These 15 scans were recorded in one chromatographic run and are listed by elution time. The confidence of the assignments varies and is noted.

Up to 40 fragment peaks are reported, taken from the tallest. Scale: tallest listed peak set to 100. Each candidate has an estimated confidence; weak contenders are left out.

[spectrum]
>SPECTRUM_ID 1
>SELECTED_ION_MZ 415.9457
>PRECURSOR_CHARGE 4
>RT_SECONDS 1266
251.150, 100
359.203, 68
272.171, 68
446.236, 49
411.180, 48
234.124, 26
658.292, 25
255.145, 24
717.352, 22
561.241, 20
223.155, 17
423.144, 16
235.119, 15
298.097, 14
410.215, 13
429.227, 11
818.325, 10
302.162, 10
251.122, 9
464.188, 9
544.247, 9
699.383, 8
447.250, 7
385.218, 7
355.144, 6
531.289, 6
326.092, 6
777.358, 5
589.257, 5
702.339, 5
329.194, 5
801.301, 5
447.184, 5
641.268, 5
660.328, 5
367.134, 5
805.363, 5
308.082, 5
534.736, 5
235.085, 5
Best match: LHC(cam)PPPHN(deam)NFSSPR (confidence 55%); else LHC(cam)PPPHNN(deam)FSSPR (confidence 40%)
Neutral mass: 1659.754 Da
Fragment assignments for the leading candidate: 251.15 [b2], 359.20 [y3], 272.17 [y2], 446.24 [y4], 411.18 [b3], 658.29 [int PPPHN(deam)N], 255.15 [y2-17], 561.24 [int PPHN(deam)N], 223.16 [a2], 235.12 [int PH], 298.10 [int HC(cam)], 429.23 [int PPPH], 464.19 [int PHN(deam)N], 544.25 [int PPPHN(deam)], 355.14 [int C(cam)PP], 702.34 [b6], 367.13 [int HN(deam)N], 534.74 [b9(2+)]

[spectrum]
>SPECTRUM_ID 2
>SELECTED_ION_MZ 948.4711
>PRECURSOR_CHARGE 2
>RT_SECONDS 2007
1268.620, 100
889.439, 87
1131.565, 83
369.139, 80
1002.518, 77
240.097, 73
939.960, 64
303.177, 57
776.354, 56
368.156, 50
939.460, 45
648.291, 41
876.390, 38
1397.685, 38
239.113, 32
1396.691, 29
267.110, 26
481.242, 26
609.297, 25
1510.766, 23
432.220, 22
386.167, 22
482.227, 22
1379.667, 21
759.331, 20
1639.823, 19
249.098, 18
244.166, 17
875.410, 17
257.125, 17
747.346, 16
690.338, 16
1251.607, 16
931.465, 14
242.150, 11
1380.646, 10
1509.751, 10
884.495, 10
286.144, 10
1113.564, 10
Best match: QQELQHEILQSEEQR selected as M+1 (confidence 99%)
Molecular formula: C78H127N25O30 | Neutral mass: 1894.928 Da (M+1 peak)
Fragment assignments: 1268.62 [y10], 889.44 [y7], 1131.57 [y9], 369.14 [b3-17], 1002.52 [y8], 240.10 [b2-17], 939.96 [parent-17(2+)+i], 303.18 [y2], 776.35 [y6], 368.16 [b3-18], 939.46 [parent-17(2+)], 648.29 [y5], 876.39 [b7-17], 1397.69 [y11+i], 239.11 [b2-18], 1396.69 [y11], 267.11 [int HE], 481.24 [b4-18], 609.30 [b5-18], 1510.77 [y12+i], 432.22 [y3], 386.17 [b3], 482.23 [b4-17], 1379.67 [y11-17], 759.33 [y6-17], 249.10 [int HE-18], 875.41 [b7-18], 257.13 [b2], 747.35 [b6-17], 690.34 [y11-17(2+)], 1251.61 [y10-17], 242.15 [int LQ], 1509.75 [y12], 1113.56 [y9-18]

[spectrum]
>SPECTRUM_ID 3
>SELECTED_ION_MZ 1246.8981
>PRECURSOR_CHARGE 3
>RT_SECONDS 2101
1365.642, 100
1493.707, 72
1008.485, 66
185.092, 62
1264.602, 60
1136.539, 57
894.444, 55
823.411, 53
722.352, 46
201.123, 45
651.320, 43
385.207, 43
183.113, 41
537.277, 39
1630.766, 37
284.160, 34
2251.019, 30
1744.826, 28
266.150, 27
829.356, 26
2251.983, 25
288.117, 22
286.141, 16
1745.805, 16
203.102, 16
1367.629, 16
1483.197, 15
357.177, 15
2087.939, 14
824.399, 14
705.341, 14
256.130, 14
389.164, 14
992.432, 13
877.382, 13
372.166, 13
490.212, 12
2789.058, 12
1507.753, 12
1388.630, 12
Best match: VTTTADAN(deam)GDGLYAHYSQQNHQTQQNATANSFQR (confidence 80%); else VTTTADANGDGLYAHYSQQNHQTQQNATANSFQR selected as M+1 (confidence 5%); else something else (confidence 15%)
Neutral mass: 3737.672 Da
Fragment assignments for the leading candidate: 1365.64 [y12], 1493.71 [y13], 1008.49 [y9], 185.09 [int TT-18], 1264.60 [y11], 1136.54 [y10], 894.44 [y8], 823.41 [y7], 722.35 [y6], 201.12 [b2], 651.32 [y5], 385.21 [b4-18], 183.11 [b2-18], 537.28 [y4], 1630.77 [y14], 284.16 [b3-18], 2251.02 [y19], 288.12 [int TAD], 286.14 [int DGL], 203.10 [int TT], 2087.94 [y18], 389.16 [int TTAD], 372.17 [int YAH]

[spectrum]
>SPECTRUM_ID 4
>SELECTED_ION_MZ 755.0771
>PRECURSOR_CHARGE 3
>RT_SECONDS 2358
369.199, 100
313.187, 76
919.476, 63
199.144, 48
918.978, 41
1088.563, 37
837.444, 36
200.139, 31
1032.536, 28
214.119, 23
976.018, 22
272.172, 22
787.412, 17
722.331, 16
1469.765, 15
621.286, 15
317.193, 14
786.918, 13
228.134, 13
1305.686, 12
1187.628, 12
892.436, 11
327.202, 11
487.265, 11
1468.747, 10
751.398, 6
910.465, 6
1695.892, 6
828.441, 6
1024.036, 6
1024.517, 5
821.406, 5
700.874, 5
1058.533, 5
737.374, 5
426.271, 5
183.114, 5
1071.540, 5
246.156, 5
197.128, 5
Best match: VVNLYTATGRVPVAVTHDGHR selected as M+1 (confidence 99%)
Molecular formula: C99H160N32O29 | Neutral mass: 2262.209 Da (M+1 peak)
Fragment assignments: 369.20 [y3], 313.19 [b3], 919.48 [b9], 199.14 [b2], 918.98 [y17(2+)], 1088.56 [y10], 837.44 [y16(2+)], 200.14 [int NL-28], 1032.54 [y19(2+)], 214.12 [int VN], 976.02 [b19(2+)], 722.33 [y6], 621.29 [y5], 786.92 [y15(2+)], 228.13 [int NL], 1187.63 [y11], 892.44 [y8], 327.20 [int VNL], 751.40 [y14(2+)], 910.47 [y17-17(2+)], 828.44 [y16-18(2+)], 1024.04 [y19-17(2+)], 821.41 [y7], 700.87 [y13(2+)], 426.27 [b4], 1071.54 [y10-17], 197.13 [int VP]

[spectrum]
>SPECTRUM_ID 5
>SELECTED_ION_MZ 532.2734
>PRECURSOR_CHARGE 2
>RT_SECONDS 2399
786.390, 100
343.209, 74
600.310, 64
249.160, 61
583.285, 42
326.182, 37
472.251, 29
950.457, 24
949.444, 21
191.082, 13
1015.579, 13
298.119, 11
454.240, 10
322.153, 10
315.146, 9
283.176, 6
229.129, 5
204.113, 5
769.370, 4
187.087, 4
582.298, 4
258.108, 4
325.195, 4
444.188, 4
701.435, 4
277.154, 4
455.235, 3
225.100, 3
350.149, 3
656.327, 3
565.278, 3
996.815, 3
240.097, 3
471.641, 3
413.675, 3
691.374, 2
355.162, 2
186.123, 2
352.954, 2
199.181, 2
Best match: LYWQEPAR selected as M+1 (confidence 99%)
Molecular formula: C50H71N13O13 | Neutral mass: 1062.532 Da (M+1 peak)
Fragment assignments: 786.39 [y6], 343.21 [y3], 600.31 [y5], 249.16 [a2], 583.29 [y5-17], 326.18 [y3-17], 472.25 [y4], 949.44 [y7], 454.24 [y4-18], 322.15 [int YW-28], 315.15 [int WQ], 229.13 [y2-17], 582.30 [y5-18], 258.11 [int QE], 444.19 [int WQE], 277.15 [b2], 350.15 [int YW], 240.10 [int QE-18], 355.16 [int QEP]

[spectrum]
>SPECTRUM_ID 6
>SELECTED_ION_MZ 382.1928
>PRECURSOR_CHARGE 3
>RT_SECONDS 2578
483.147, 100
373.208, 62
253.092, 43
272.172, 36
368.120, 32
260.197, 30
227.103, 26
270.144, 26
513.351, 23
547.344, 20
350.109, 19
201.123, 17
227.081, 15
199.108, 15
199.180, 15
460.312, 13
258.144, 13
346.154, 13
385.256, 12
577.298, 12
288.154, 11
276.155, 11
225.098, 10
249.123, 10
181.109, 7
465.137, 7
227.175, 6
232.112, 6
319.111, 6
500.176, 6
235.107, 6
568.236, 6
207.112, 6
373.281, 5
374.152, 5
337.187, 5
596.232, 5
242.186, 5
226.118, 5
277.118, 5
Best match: HDDDISSLLK selected as M+2 (confidence 90%)
Molecular formula: C48H79N13O19 | Neutral mass: 1143.557 Da (M+2 peak)
Fragment assignments: 483.15 [b4], 253.09 [b2], 368.12 [b3], 260.20 [y2], 270.14 [int ISS-18], 547.34 [y5], 350.11 [b3-18], 201.12 [int IS], 199.18 [int LL-28], 460.31 [y4], 288.15 [int ISS], 225.10 [a2], 465.14 [b4-18], 227.18 [int LL], 568.24 [a5], 373.28 [y3], 596.23 [b5], 242.19 [y2-18]

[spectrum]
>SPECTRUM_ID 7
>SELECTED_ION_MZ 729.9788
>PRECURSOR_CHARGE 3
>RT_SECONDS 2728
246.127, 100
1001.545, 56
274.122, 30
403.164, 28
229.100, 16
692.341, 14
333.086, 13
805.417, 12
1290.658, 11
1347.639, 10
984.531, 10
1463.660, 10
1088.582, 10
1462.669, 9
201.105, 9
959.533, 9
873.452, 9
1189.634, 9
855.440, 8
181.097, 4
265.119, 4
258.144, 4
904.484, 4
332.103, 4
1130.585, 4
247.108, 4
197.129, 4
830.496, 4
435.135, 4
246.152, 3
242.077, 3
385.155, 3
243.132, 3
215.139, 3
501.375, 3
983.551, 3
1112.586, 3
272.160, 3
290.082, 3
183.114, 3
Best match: C(cam)LEYC(cam)N(deam)GC(cam)EPVIREMEK (confidence 90%)
Molecular formula: C89H142N24O32S4 | Neutral mass: 2186.915 Da
Fragment assignments: 246.13 [a2], 1001.55 [y8], 274.12 [b2], 403.16 [b3], 692.34 [y5], 333.09 [int C(cam)N(deam)G], 805.42 [y6], 1347.64 [y11], 1463.66 [y12+i], 1462.67 [y12], 258.14 [y2-18], 904.48 [y7], 1130.59 [y9], 197.13 [int PV], 385.16 [b3-18], 243.13 [int LE], 215.14 [int LE-28], 1112.59 [y9-18], 290.08 [int C(cam)E]

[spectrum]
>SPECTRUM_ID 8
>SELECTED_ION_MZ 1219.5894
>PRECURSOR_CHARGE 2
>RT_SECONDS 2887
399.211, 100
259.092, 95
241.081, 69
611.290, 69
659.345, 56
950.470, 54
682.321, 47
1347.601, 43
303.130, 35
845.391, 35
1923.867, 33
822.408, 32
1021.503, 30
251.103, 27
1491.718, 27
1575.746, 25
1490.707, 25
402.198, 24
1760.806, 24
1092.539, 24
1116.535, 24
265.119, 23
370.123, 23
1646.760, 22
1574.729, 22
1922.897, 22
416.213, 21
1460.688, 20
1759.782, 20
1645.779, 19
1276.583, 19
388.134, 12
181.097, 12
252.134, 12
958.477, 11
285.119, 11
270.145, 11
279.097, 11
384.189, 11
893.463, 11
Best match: ISSGAVYN(deam)ANIAC(cam)SALYAPDHSR (confidence 40%); else ISSGAVYNANIAC(cam)SALYAPDHSR selected as M+1 (confidence 40%); else ISSGAVYNAN(deam)IAC(cam)SALYAPDHSR (confidence 10%)
Neutral mass: 2437.164 Da
Fragment assignments for the leading candidate: 399.21 [y3], 611.29 [y5], 682.32 [y6], 1347.60 [y12], 303.13 [int SSGA], 845.39 [y7], 1923.87 [y17], 251.10 [int YN(deam)-28], 1575.75 [b16-18], 1760.81 [y16], 1116.54 [y10], 1574.73 [y14], 416.21 [b5], 1460.69 [y13], 1645.78 [y15], 1276.58 [y11], 958.48 [y8], 270.15 [b3-18], 279.10 [int YN(deam)]

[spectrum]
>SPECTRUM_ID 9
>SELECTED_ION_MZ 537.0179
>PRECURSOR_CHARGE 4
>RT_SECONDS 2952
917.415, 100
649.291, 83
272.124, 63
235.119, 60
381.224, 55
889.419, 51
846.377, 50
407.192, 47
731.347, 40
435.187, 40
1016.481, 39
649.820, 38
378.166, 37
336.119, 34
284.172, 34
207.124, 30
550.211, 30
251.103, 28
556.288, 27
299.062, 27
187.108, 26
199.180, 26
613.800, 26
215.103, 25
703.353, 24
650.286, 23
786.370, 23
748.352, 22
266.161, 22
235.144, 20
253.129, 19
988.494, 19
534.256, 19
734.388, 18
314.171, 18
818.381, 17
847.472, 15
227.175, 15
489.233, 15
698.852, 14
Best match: VGDYVDVVADSAVREGMPHK selected as M+1 (confidence 90%)
Molecular formula: C92H146N26O31S | Neutral mass: 2144.042 Da (M+1 peak)
Fragment assignments: 272.12 [b3], 381.22 [y3], 407.19 [a4], 435.19 [b4], 378.17 [int DYV], 336.12 [int GDY], 284.17 [y2], 556.29 [y10(2+)], 613.80 [y11(2+)], 748.35 [b7], 266.16 [y2-18], 534.26 [b5], 314.17 [int VDV], 698.85 [y13(2+)]

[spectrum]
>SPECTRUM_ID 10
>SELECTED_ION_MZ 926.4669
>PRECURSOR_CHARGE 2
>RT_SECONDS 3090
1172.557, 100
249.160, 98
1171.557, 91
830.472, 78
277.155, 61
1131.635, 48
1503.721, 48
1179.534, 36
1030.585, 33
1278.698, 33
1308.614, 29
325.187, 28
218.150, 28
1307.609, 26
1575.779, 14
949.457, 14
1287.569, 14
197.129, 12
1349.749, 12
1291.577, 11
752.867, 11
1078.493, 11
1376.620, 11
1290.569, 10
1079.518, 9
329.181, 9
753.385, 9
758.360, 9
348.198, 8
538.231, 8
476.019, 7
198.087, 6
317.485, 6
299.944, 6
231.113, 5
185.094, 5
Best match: YLAPVQTEMREWEAK selected as M+1 (confidence 99%)
Molecular formula: C83H127N21O25S | Neutral mass: 1850.919 Da (M+1 peak)
Fragment assignments: 1172.56 [b10-17], 249.16 [a2], 277.16 [b2], 1503.72 [y12], 1179.53 [y9], 1308.61 [y10+i], 325.19 [int PVQ], 218.15 [y2], 1307.61 [y10], 949.46 [y7], 197.13 [int PV], 1291.58 [y10-17+i], 752.87 [b12(2+)], 1078.49 [y8], 1290.57 [y10-17], 329.18 [y3-18], 348.20 [b3]

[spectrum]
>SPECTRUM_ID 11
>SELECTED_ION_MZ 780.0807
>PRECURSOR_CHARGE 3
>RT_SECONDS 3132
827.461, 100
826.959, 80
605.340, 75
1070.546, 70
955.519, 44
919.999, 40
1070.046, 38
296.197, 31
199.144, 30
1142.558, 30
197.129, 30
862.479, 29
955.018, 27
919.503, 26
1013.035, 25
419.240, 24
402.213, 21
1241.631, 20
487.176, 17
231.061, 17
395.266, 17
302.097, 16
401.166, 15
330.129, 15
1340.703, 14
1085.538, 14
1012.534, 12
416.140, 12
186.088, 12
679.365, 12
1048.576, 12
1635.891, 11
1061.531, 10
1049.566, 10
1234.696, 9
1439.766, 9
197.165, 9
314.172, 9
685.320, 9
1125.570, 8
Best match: VVDDANAPVVVVGPERDSVPFR selected as M+1 (confidence 90%)
Molecular formula: C103H165N29O33 | Neutral mass: 2337.220 Da (M+1 peak)
Fragment assignments: 827.46 [y15(2+)+i], 826.96 [y15(2+)], 605.34 [y5], 1070.55 [y20(2+)+i], 955.52 [y18(2+)+i], 920.00 [y17(2+)+i], 1070.05 [y20(2+)], 296.20 [int PVV], 199.14 [b2], 1142.56 [y10-17], 197.13 [int PV], 862.48 [y16(2+)], 955.02 [y18(2+)], 919.50 [y17(2+)], 1013.04 [y19(2+)+i], 419.24 [y3], 402.21 [y3-17], 1241.63 [y11-17], 231.06 [int DD], 395.27 [int PVVV], 302.10 [int DDA], 401.17 [int VDDA], 330.13 [int VDD], 1340.70 [y12-17], 1085.54 [y9-17], 1012.53 [y19(2+)], 416.14 [int DDAN], 186.09 [int AN], 679.37 [y12(2+)], 1635.89 [y15-17], 1061.53 [y20-17(2+)], 1439.77 [y13-17], 314.17 [b3], 685.32 [b7]

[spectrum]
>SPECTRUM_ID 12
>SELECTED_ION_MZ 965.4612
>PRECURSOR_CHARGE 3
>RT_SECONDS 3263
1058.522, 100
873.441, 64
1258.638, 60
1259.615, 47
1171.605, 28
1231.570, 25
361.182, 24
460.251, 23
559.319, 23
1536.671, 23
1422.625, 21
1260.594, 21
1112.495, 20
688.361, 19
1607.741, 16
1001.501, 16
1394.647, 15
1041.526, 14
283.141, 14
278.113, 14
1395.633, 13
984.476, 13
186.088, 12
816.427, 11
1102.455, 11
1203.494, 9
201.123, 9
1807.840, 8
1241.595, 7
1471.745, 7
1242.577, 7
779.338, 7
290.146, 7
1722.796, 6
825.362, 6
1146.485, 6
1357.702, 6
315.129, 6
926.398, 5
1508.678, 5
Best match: LGYTYDRENFYNVSLGQGQEVVADR selected as M+1 (confidence 99%)
Molecular formula: C127H189N35O43 | Neutral mass: 2893.362 Da (M+1 peak)
Fragment assignments: 1058.52 [y10], 873.44 [y8], 1258.64 [y12], 1171.61 [y11], 361.18 [y3], 460.25 [y4], 559.32 [y5], 1536.67 [b12], 1422.63 [b11], 1112.50 [b9], 688.36 [y6], 1001.50 [y9], 278.11 [int YN], 984.48 [y9-17], 186.09 [int GQ], 816.43 [y7], 201.12 [int SL], 1471.75 [y14], 290.15 [y2], 1357.70 [y13], 315.13 [int GQE], 1508.68 [a12]

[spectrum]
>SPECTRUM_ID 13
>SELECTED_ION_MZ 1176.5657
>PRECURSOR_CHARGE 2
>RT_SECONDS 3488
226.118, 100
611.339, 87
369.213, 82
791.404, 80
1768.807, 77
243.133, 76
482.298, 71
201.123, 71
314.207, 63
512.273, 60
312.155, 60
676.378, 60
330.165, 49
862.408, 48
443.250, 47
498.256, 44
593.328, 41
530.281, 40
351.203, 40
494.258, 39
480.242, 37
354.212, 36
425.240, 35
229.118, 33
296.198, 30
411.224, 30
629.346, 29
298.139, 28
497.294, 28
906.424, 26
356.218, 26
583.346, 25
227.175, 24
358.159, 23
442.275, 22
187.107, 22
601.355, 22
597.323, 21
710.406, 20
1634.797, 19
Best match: MVPQKPMC(cam)VEVFN(deam)DYAPLGR (confidence 90%)
Molecular formula: C104H162N26O30S3 | Neutral mass: 2351.117 Da
Fragment assignments: 791.40 [y7], 1768.81 [y15], 676.38 [y6], 906.42 [y8], 442.28 [y4]

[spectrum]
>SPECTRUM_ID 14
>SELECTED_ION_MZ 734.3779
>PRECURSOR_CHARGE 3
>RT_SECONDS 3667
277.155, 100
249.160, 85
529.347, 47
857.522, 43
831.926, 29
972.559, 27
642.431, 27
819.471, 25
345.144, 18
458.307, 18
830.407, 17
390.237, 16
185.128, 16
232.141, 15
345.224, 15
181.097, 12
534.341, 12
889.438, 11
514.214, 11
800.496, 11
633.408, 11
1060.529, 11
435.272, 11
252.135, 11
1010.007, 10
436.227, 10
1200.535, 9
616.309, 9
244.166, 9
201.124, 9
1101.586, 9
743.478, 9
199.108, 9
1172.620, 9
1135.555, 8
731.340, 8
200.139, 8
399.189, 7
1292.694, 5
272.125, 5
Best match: AKDGIMDVPTAEDGGTLALLGR selected as M+1 (confidence 99%)
Molecular formula: C93H158N26O33S | Neutral mass: 2200.112 Da (M+1 peak)
Fragment assignments: 529.35 [y5], 857.52 [y9], 972.56 [y10], 642.43 [y6], 458.31 [y4], 830.41 [b8], 232.14 [y2], 345.22 [y3], 514.21 [int PTAED], 800.50 [y8], 616.31 [b6], 1101.59 [y11], 743.48 [y7], 1172.62 [y12], 731.34 [b7], 200.14 [b2], 399.19 [int PTAE]

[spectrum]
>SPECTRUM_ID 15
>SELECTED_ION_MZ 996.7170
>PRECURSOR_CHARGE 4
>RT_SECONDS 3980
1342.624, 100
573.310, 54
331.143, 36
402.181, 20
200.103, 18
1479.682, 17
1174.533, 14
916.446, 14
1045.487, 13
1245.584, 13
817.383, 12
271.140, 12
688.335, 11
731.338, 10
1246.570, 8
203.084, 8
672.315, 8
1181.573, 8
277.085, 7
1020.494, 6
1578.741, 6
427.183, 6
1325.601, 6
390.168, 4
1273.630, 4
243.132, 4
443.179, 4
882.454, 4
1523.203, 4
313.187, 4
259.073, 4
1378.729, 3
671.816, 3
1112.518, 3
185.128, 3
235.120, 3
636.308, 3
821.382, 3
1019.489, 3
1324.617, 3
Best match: MAQALEM(ox)FGPTEDALHQAGIEFVHPAEEVEDGNLNR selected as M+2 (confidence 75%); else MAQALEM(ox)FGPTEDALHQ(deam)AGIEFVHPAEEVEDGNLNR selected as M+1 (confidence 15%)
Neutral mass: 3982.839 Da (M+2 peak)
Fragment assignments for the leading candidate: 1342.62 [y12], 573.31 [y5], 331.14 [b3], 402.18 [b4], 200.10 [int AQ], 1479.68 [y13], 1174.53 [y10], 916.45 [y8], 1045.49 [y9], 1245.58 [y11], 817.38 [y7], 271.14 [int AQA], 688.34 [y6], 731.34 [y13-18(2+)], 203.08 [b2], 672.32 [y12(2+)+i], 277.09 [int EM(ox)], 1578.74 [y14], 427.18 [int PAEE], 1325.60 [y12-17], 390.17 [int LEM(ox)], 243.13 [int LE], 443.18 [int PTED], 313.19 [int QAL], 259.07 [int EM(ox)-18], 671.82 [y12(2+)], 185.13 [int AL], 235.12 [int HP], 1324.62 [y12-18]

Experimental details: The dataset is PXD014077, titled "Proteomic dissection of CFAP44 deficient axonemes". This sample is of Leishmania mexicana MHOM/GT/2001/U1103 origin. Recorded for this sample: strain: MHOM/GT/2001/U1103 Cas9 T7; material: flagellar skeletons (axonemes) of promastigotes; genotype: parental (Cas9 T7); extract: detergent- and salt-insoluble flagellar skeleton fraction. The digest was prepared with trypsin. Acquisition details: instrument Q Exactive, fragmentation HCD.